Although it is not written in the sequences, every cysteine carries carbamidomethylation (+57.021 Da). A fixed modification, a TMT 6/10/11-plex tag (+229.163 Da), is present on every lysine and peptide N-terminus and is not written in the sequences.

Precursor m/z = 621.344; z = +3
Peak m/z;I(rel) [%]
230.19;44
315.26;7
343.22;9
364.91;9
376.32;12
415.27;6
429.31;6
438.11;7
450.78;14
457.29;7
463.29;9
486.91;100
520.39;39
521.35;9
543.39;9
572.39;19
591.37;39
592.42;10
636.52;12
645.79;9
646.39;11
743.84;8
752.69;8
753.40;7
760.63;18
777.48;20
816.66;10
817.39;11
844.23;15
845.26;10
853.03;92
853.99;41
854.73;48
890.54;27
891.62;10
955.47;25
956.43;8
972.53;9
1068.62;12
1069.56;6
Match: LGGDREDLWAGSK 0.99
Chemical formula: C76[13C]8H134N20[15N]2O25 | Calculated monoisotopic mass: 1861.0100 Da | Matched intensity: 57% | Bonds covered: 10 of 12 | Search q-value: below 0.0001 | From protein: Melanoma inhibitory activity protein 2 (Mia2, Q91ZV0) | Location: 72-84 | Organism: Mus musculus | Neutral mass: 1861.010 Da | Order taken from the database: E6-D7
Fragment annotation:
  376.32 y1
  463.29 y2
  520.39 y3
  591.37 y4
  777.48 y5
  890.54 y6
  645.79 y9++
  760.63 y12++
  343.22 b1
  457.29 b3
  572.39 b4
  364.91 b5++
  972.53 b7
  486.91 b7++
  543.39 b8++
  636.52 b9++
  743.84 b12++
  955.47 b7-NH3
  1068.62 b8-NH3
  315.26 a1
  521.35 y3 isotope
  592.42 y4 isotope
  891.62 y6 isotope
  956.43 b7-NH3 isotope
  1069.56 b8-NH3 isotope

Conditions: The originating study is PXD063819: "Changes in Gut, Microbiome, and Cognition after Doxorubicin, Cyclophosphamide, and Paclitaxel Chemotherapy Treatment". The specimen is from Mus musculus. Enzyme: trypsin. Instrument of acquisition: Orbitrap Eclipse. The fragment scans are low resolution (about ±0.5 m/z).